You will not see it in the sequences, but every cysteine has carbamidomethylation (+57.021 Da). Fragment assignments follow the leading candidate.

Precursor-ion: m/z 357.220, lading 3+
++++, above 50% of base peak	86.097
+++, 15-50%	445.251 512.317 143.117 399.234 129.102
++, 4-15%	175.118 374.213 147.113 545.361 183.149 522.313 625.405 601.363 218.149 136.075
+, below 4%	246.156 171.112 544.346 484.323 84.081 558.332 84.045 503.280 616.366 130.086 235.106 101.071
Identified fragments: [(175.118, "y1"), (246.156, "y2"), (374.213, "y3"), (445.251, "y4"), (558.332, "y5"), (399.234, "b3"), (512.317, "b4"), (625.405, "b5"), (484.323, "a4"), (84.045, "immonium E-H2O"), (86.097, "immonium L/I"), (101.071, "immonium Q")]
Possible peptides:
1. RLELLAQAR, 99%
Matched intensity: 66%; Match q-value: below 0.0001; Taxon: Pseudomonas putida; Residues whose order the peaks leave open: R1-E3

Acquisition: The sample derives from Pseudomonas putida KT2440. Cleaved with trypsin. Instrument used: LTQ Orbitrap XL.